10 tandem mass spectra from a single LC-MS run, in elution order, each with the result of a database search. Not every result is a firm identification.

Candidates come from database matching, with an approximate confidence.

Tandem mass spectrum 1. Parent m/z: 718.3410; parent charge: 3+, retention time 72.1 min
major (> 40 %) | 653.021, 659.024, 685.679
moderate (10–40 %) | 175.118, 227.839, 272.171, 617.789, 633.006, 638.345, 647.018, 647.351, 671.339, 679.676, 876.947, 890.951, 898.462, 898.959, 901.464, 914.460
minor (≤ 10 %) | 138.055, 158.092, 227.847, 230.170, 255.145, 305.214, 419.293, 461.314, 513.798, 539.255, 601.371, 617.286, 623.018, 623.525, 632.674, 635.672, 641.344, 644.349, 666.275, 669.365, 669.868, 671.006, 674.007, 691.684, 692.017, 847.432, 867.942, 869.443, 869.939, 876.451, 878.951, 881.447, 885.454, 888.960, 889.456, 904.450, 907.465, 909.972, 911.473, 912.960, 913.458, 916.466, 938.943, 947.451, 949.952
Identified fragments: y1+ +R 175.12, y7++ 513.80, b1+ +[TMTpro]-R 461.31, y1-NH3+ 158.09, b3-H3PO4+ 601.37, parent-H3PO4+++ 685.68, tag ion 305.21
Ranked matches: {"[TMTpro]-RAS[Phospho]C[Carbamidomethyl]TS[Phospho]STSGSK[TMTpro]R": "outside chance", "[TMTpro]-RASC[Carbamidomethyl]T[Phospho]S[Phospho]STSGSK[TMTpro]R": "outside chance", "[TMTpro]-RAS[Phospho]C[Carbamidomethyl]T[Phospho]SSTSGSK[TMTpro]R": "outside chance"}
The fragments leave the site open.

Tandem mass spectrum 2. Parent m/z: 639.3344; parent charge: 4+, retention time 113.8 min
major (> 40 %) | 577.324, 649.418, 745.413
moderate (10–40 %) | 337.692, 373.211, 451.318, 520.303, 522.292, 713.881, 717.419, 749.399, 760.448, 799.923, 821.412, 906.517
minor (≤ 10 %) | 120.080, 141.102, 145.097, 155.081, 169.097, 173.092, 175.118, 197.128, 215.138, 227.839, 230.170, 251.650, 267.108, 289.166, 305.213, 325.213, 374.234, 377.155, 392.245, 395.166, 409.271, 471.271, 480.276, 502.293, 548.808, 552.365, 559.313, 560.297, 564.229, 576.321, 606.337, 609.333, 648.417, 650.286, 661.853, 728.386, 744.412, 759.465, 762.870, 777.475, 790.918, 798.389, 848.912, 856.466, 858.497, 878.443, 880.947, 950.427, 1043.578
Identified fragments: y1+ +K[TMTpro] 451.32, y2+ +T 552.37, y3+ +P 649.42, y3++ 325.21, y4+ +Q 777.48, y5+ +E 906.52, y6+ +H 1043.58, y6++ 522.29, y10++ 762.87, y11++ +A 798.39, y12++ +T 848.91, b1+ +[TMTpro]-S 392.25, b2+ +Q 520.30, b3+ +G 577.32, b5+ +PA 745.41, b6+ +L 858.50, y4-H2O+ 759.47, y4-NH3+ 760.45, y8-H3PO4++ 606.34, y10-H3PO4++ 713.88, y11-H3PO4++ 749.40, y12-H3PO4++ 799.92, y13-H3PO4++ 856.47, b2-H2O+ 502.29, b3-H2O+ 559.31, b3-NH3+ 560.30, b5-NH3+ 728.39, a5+ 717.42, internal PA-CO 141.10, internal TA-CO 145.10, internal GP 155.08, internal PA 169.10, internal TA 173.09, internal LT-H2O 197.13, internal LT 215.14, internal HE 267.11, internal HEQ-H2O 377.16, internal HEQ 395.17, tag ion 305.21
Ranked matches: {"[TMTpro]-SQGPALTASQS[Phospho]VHEQPTK[TMTpro]": "favoured", "[TMTpro]-SQGPALTAS[Phospho]QSVHEQPTK[TMTpro]": "outside chance"}
The fragments leave the site open.

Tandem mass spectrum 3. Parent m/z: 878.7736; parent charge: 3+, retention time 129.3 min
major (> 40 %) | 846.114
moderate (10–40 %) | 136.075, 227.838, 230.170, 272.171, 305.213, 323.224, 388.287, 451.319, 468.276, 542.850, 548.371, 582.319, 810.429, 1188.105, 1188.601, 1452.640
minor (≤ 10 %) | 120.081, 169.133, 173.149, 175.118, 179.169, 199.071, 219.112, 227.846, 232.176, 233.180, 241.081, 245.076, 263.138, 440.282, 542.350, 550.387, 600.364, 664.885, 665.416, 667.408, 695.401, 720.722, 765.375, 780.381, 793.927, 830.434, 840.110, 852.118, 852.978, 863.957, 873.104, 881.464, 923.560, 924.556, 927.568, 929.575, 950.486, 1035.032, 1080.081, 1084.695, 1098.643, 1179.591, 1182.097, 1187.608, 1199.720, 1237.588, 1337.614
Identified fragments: y1+ +K[TMTpro] 451.32, y4+ +SNK[TMTpro] 1084.70, y4++ 542.85, y5+ +D 1199.72, y5++ 600.36, y6++ +E 664.89, y8++ +EE 793.93, b1+ +[TMTpro]-Y 468.28, b2+ +N 582.32, b3+ +L 695.40, b4+ +D 810.43, b5+ +A 881.46, y10-H3PO4++ 863.96, y13-H3PO4++ 1035.03, b6-H3PO4+ 950.49, b9-H3PO4+ 1337.61, b10-H3PO4+ 1452.64, a1+ 440.28, a3+ 667.41, parent-H3PO4+++ 846.11, parent-NH3+++ 873.10, internal ED 245.08, Imm-Y 136.08, tag ion 305.21
Ranked matches: {"[TMTpro]-YNLDAS[Phospho]EEEDSNK[TMTpro]K[TMTpro]": "secure"}
Formula: C91[13C]21H180N21[15N]6O42P
Error: -2.0 ppm
Explained intensity: 53%
Backbone bonds with an ion: 10 of 13
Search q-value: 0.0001

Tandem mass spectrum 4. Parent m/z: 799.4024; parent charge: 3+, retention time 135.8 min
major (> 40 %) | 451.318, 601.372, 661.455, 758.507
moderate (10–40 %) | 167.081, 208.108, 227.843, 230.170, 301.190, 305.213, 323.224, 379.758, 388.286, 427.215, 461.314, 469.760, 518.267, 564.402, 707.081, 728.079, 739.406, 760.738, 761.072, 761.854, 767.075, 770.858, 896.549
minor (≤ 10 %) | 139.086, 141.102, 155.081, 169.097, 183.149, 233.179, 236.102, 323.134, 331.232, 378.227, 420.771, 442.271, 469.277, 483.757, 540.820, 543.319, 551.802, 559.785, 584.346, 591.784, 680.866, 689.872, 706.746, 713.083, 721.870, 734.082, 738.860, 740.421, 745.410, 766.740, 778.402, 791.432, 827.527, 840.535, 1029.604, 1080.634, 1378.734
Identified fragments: y1+ +K[TMTpro] 451.32, y2+ +I 564.40, y3+ +P 661.46, y3++ 331.23, y4+ +P 758.51, y4++ 379.76, b1+ +[TMTpro]-R 461.31, b5++ 427.22, b6++ +L 483.76, y5-H2O+ 827.53, b3-H3PO4+ 601.37, b3-H3PO4++ 301.19, b5-H3PO4++ 378.23, b7-H3PO4++ 518.27, b8-H3PO4++ 591.78, b12-H3PO4++ 770.86, parent-H3PO4+++ 766.74, internal PG 155.08, tag ion 305.21, parent-H3PO4+++ isotope 767.08
Ranked matches: {"[TMTpro]-RAS[Phospho]PGLS[Phospho]M[Oxidation]PSSSPPIK[TMTpro]": "uncertain", "[TMTpro]-RAS[Phospho]PGLSM[Oxidation]PSSS[Phospho]PPIK[TMTpro]": "uncertain"}
The fragments leave the site open.

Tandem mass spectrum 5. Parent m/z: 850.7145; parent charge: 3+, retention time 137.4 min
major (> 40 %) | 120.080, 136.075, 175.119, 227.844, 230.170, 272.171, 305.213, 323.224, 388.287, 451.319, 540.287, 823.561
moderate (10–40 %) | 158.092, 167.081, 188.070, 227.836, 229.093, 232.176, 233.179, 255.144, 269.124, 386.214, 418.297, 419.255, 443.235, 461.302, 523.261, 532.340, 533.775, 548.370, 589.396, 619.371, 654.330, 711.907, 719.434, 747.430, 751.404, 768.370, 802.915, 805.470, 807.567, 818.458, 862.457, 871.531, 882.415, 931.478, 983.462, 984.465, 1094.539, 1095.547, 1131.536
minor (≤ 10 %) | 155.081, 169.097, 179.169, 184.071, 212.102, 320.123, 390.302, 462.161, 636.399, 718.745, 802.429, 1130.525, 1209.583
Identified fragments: y1+ +R 175.12, y2+ +P 272.17, y3+ +N 386.21, y4+ +G 443.24, y5+ +P 540.29, y6+ +N 654.33, y7+ +N 768.37, y8+ +N 882.42, y9+ +T 983.46, y10+ +F 1130.53, b1+ +[TMTpro]-L 418.30, b2+ +N 532.34, b3+ +S 619.37, b4+ +Q 747.43, b5+ +D 862.46, y1-NH3+ 158.09, y2-NH3+ 255.14, y5-NH3+ 523.26, b6-H3PO4+ 931.48, b7-H3PO4+ 1094.54, a1+ 390.30, a4+ 719.43, internal PG 155.08, internal NP 212.10, internal NN 229.09, internal NPG 269.12, Imm-F 120.08, Imm-Y 136.08, tag ion 305.21, y9+ isotope 984.47, b7-H3PO4+ isotope 1095.55
Ranked matches: {"[TMTpro]-LNSQDS[Phospho]YNNFTNNNPGNPR": "probable"}
Formula: C97[13C]7H158N31[15N]2O40P
Error: -1.6 ppm
Explained intensity: 55%
Backbone bonds with an ion: 15 of 18
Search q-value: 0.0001

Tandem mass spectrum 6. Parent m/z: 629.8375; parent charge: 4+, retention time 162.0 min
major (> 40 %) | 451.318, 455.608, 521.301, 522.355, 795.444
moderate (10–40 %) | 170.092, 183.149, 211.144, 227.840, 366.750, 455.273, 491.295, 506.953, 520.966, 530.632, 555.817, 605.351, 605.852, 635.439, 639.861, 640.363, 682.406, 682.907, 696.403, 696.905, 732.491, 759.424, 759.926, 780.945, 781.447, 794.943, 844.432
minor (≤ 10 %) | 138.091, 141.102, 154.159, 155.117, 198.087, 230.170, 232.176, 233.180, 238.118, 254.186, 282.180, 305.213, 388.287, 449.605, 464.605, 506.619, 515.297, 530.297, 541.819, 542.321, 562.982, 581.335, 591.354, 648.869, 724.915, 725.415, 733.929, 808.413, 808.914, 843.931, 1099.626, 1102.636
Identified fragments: y1+ +K[TMTpro] 451.32, y2+ +A 522.36, y3+ +L 635.44, y4+ +P 732.49, y4++ 366.75, b3++ +[TMTpro]-K[TMTpro]ED 491.30, b4++ +E 555.82, b5++ +V 605.35, b6-H3PO4++ 639.86, b7-H3PO4++ 696.40, b8-H3PO4++ 724.92, b9-H3PO4++ 808.41, b10-H3PO4++ 843.93, internal APL 282.18, tag ion 305.21, b5++ isotope 605.85, b6-H3PO4++ isotope 640.36, b7-H3PO4++ isotope 696.91, b8-H3PO4++ isotope 725.42, b9-H3PO4++ isotope 808.91, b10-H3PO4++ isotope 844.43
Ranked matches: {"[TMTpro]-K[TMTpro]EDEVS[Phospho]IGS[Phospho]APLAK[TMTpro]": "secure"}
Formula: C86[13C]21H183N19[15N]6O38P2
Error: +2.0 ppm
Explained intensity: 46%
Backbone bonds with an ion: 7 of 13
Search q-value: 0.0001

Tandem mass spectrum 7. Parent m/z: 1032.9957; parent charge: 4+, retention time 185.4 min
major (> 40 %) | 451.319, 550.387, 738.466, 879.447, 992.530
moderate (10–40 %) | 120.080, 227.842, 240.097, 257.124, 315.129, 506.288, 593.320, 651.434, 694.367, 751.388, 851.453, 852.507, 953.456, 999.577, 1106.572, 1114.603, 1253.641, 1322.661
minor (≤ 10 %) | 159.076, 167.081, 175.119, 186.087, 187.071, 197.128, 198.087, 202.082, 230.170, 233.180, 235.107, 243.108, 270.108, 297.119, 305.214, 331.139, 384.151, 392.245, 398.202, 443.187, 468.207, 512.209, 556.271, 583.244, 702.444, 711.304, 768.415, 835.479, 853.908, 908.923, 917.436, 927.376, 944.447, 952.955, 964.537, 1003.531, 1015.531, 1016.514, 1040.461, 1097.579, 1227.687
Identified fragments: y1+ +K[TMTpro] 451.32, y2+ +V 550.39, y3+ +T 651.43, y4+ +S 738.47, y5+ +N 852.51, y6+ +F 999.58, y7+ +D 1114.60, y8+ +L 1227.69, b1+ +[TMTpro]-S 392.25, b2+ +N 506.29, b3+ +S 593.32, b4+ +T 694.37, b5+ +G 751.39, b6+ +Q 879.45, b7+ +I 992.53, b8+ +N 1106.57, b9+ +F 1253.64, y5-NH3+ 835.48, y7-NH3+ 1097.58, b10-H3PO4+ 1322.66, a6+ 851.45, a7+ 964.54, internal TG 159.08, internal GQ 186.09, internal GE 187.07, internal NS 202.08, internal NQ 243.11, internal QQ 257.12, internal PGD 270.11, internal GEQ-H2O 297.12, internal GEQ 315.13, internal PGDN 384.15, internal GEQQ 443.19, internal PGDNQ 512.21, internal PGDNQA 583.24, Imm-F 120.08, tag ion 305.21
Ranked matches: {"[TMTpro]-SNSTGQINFS[Phospho]PGDNQAQSEIGEQQLDFNSTVK[TMTpro]": "secure"}
Formula: C159[13C]14H273N44[15N]4O66P
Error: -0.8 ppm
Explained intensity: 79%
Backbone bonds with an ion: 17 of 31

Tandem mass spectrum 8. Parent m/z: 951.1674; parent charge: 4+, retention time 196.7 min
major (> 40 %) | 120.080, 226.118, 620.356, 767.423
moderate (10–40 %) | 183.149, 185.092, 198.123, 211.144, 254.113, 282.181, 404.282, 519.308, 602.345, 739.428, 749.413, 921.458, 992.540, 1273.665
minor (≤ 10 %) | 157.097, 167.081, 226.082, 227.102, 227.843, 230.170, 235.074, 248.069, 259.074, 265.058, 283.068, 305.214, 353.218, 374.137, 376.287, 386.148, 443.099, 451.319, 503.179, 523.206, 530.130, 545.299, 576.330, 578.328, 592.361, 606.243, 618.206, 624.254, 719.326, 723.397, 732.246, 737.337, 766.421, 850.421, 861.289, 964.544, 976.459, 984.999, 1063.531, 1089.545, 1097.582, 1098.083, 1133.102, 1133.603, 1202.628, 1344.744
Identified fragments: y2+ +S[Phospho]P 283.07, y3+ +C[Carbamidomethyl] 443.10, y4+ +S 530.13, b1+ +[TMTpro]-V 404.28, b2+ +D 519.31, b3+ +T 620.36, b4+ +F 767.42, b6+ +PQ 992.54, b10+ 1344.74, b17++ 1097.58, b18++ +A 1133.10, y2-H3PO4+ 185.09, y2-H2O+ 265.06, b3-H2O+ 602.35, b4-H2O+ 749.41, a1+ 376.29, a3+ 592.36, a4+ 739.43, a6+ 964.54, internal PL-CO 183.15, internal PQ-CO 198.12, internal PL 211.14, internal PQ 226.12, internal PE 227.10, internal M[Oxidation]S 235.07, internal SC[Carbamidomethyl] 248.07, internal PLA 282.18, internal PLAA 353.22, internal PEM[Oxidation] 374.14, internal PQC[Carbamidomethyl] 386.15, internal PEM[Oxidation]E 503.18, internal PQC[Carbamidomethyl]H 523.21, internal PQPLAA 578.33, internal PEM[Oxidation]ED 618.21, internal PQC[Carbamidomethyl]HT 624.25, internal PEM[Oxidation]EDN 732.25, internal PQC[Carbamidomethyl]HTL 737.34, Imm-F 120.08, tag ion 305.21, b17++ isotope 1098.08, b18++ isotope 1133.60
Ranked matches: {"[TMTpro]-VDTFPQPLAAPQC[Carbamidomethyl]HTLLAPEM[Oxidation]EDNEM[Oxidation]SC[Carbamidomethyl]S[Phospho]P": "probable"}
Formula: C151[13C]7H247N38[15N]2O58PS4
Error: +0.0 ppm
Explained intensity: 81%
Backbone bonds with an ion: 11 of 29
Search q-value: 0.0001

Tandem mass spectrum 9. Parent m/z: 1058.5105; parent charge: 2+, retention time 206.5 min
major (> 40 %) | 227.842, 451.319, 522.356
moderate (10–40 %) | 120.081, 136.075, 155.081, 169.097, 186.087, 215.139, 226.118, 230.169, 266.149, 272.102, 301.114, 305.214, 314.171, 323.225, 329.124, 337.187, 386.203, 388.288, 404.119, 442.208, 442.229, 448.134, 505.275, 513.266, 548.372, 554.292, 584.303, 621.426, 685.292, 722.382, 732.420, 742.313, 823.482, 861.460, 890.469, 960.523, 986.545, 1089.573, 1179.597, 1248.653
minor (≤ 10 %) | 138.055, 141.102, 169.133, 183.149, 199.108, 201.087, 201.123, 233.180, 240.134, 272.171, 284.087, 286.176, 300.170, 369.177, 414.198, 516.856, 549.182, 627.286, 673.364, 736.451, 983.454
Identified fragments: y1+ +K[TMTpro] 451.32, y2+ +A 522.36, b2+ +[Acetyl]-SA 201.09, b3+ +I 314.17, b4+ +Q 442.23, b5+ +A 513.27, b6+ +A 584.30, y9-H3PO4+ 1248.65, a3+ 286.18, internal AWPS 442.21, tag ion 305.21
Ranked matches: {"[Acetyl]-SAIQAAWPSGT[Phospho]EC[Carbamidomethyl]IAK[TMTpro]": "uncertain", "[Acetyl]-SAIQAAWPS[Phospho]GTEC[Carbamidomethyl]IAK[TMTpro]": "outside chance"}
The fragments leave the site open.

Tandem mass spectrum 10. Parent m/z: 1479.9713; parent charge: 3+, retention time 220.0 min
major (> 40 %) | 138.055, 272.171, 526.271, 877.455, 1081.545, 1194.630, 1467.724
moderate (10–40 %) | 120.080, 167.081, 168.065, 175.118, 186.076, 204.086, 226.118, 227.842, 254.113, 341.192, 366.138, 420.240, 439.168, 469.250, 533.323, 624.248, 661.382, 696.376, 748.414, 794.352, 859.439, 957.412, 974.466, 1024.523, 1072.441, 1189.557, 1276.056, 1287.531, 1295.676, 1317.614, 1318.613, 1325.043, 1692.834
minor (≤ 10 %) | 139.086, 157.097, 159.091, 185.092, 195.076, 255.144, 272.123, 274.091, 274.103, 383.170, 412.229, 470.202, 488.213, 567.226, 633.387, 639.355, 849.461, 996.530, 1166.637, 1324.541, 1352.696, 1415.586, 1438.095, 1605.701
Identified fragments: y1+ +R 175.12, y2+ +P 272.17, y3+ +S[Phospho] 439.17, y5+ +GA 567.23, y6+ +G 624.25, y8+ +GL 794.35, y9+ +Y 957.41, y10+ +D 1072.44, y12+ +SQ 1287.53, y14+ +GA 1415.59, b1+ +[TMTpro]-D 420.24, b2+ +L 533.32, b3+ +Q 661.38, b4+ +S 748.41, b5+ +E 877.46, b6+ +F 1024.52, b7+ +G 1081.55, b8+ +I 1194.63, b9+ +T 1295.68, b10+ +G 1352.70, b11+ +D 1467.72, b13+ +PQ 1692.83, y2-NH3+ 255.14, y3-H3PO4+ 341.19, y4-H3PO4+ 412.23, y5-H3PO4+ 469.25, y6-H3PO4+ 526.27, y7-H3PO4+ 639.36, y8-H3PO4+ 696.38, y9-H2O++ 470.20, y10-H3PO4+ 974.47, y12-H3PO4+ 1189.56, y14-H3PO4+ 1317.61, y16-H3PO4+ 1605.70, y25-H3PO4++ 1324.54, b5-H2O+ 859.44, a3+ 633.39, a5+ 849.46, a6+ 996.53, a8+ 1166.64, internal PS-CO 157.10, internal PS-H2O 167.08, internal PS 185.09, internal PQ 226.12, internal PSS-H2O 254.11, internal PSS 272.12, internal TGD 274.10, Imm-F 120.08, Imm-W 159.09, y14-H3PO4+ isotope 1318.61, y25-H3PO4++ isotope 1325.04
Ranked matches: {"[TMTpro]-DLQSEFGITGDPQPSSFS[Phospho]PSSWC[Carbamidomethyl]QGASQDYGLGGAS[Phospho]PR": "uncertain", "[TMTpro]-DLQSEFGITGDPQPS[Phospho]SFSPSSWC[Carbamidomethyl]QGASQDYGLGGAS[Phospho]PR": "outside chance", "[TMTpro]-DLQSEFGITGDPQPSS[Phospho]FSPSSWC[Carbamidomethyl]QGASQDYGLGGAS[Phospho]PR": "outside chance", "[TMTpro]-DLQSEFGITGDPQPSSFSPS[Phospho]SWC[Carbamidomethyl]QGASQDYGLGGAS[Phospho]PR": "outside chance"}
The fragments leave the site open.

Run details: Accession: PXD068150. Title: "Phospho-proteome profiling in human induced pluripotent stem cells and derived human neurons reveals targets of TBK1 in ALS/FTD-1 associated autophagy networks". The sample analysed here came from Homo sapiens. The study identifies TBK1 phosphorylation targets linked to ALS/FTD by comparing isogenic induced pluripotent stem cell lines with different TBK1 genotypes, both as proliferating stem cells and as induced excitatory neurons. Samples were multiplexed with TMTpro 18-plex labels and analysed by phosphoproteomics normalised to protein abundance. Sample details: method: TMTpro 18-plex, Orbitrap HCD MS2. Proteolysis: trypsin. The data were collected using HCD fragmentation.